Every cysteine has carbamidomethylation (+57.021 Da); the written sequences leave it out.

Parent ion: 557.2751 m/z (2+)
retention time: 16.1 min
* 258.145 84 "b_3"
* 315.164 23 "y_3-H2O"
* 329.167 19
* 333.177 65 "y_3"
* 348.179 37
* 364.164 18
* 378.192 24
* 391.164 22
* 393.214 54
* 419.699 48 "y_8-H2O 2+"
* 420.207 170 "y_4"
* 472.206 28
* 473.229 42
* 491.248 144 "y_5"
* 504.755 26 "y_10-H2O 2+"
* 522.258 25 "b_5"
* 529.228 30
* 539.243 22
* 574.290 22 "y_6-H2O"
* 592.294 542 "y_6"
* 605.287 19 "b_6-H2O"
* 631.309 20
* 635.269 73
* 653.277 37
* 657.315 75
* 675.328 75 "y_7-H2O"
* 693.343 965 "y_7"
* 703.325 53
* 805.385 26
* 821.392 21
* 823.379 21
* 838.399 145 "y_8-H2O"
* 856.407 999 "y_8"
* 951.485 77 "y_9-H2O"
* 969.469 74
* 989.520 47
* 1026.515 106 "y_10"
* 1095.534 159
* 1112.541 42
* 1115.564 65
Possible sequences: {"SGLYTTASEGK": 0.99}
Error: +0.6 ppm | Matched intensity: 78% | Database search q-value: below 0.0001 | Measured neutral mass: 1112.536 Da

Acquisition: Sample source (organism): Flavobacterium johnsoniae. Protein digestion was performed with trypsin. Acquisition instrument: timsTOF Pro.